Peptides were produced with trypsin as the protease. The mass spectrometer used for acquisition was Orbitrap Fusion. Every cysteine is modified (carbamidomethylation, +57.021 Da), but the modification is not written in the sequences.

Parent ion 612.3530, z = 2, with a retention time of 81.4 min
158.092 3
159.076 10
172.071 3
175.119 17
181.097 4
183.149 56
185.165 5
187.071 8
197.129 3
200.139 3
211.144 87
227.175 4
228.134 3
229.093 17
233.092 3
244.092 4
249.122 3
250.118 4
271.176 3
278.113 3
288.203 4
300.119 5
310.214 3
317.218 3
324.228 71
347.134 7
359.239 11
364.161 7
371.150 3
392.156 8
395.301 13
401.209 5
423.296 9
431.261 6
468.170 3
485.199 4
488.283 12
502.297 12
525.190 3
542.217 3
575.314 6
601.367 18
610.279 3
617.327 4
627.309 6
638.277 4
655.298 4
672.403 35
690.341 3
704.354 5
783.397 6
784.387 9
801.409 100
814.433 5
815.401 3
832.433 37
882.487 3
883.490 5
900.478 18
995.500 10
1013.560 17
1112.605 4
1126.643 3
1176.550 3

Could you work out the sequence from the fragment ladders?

The precursor's neutral mass is 1222.691 Da, given m/z 612.3530 and charge 2+.

Beginning at water plus a proton (19.018), read the y ions from the C-terminus:
y ion 317.218: +298.200 = an unresolved gap
y ion 431.261: +114.043 = N
y ion 502.297: +71.036 = A
y ion 617.327: +115.030 = D
y ion 704.354: +87.027 = S
y ion 801.409: +97.055 = P
y ion 900.478: +99.069 = V
y ion 1013.560: +113.082 = L/I
y ion 1126.643: +113.083 = L/I
Subtracting the last y ion from MH+: 97.06 = P

From the N-terminus, the b series, with one proton (1.007) as its origin:
b2 211.144: +210.137 = a gap consistent with L/I + P
b3 324.228: +113.084 = L/I
b4 423.296: +99.068 = V

Reading, N- to C-terminus: PLLVPSDAN[gap 298.200] (unresolved stretches are given as masses). Any L could be I.

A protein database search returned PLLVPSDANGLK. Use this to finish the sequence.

298.200 = GLK (calculated 298.200)
Calculated mass 1222.692 Da; observed 1222.691 Da.

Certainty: secure
Peak annotations: 317.22 y3+; 431.26 y4+; 502.30 y5+; 617.33 y6+; 704.35 y7+; 801.41 y8+; 401.21 y8++; 900.48 y9+; 1013.56 y10+; 1126.64 y11+; 211.14 b2+; 324.23 b3+; 423.30 b4+; 783.40 y8-H2O+; 784.39 y8-NH3+; 183.15 a2+; 395.30 a4+; 159.08 internal DA-CO; 172.07 internal NG; 187.07 internal DA; 197.13 internal VP; 227.18 internal LL; 300.12 internal PSD; 310.21 internal LVP; 485.20 internal PSDAN; 542.22 internal PSDANG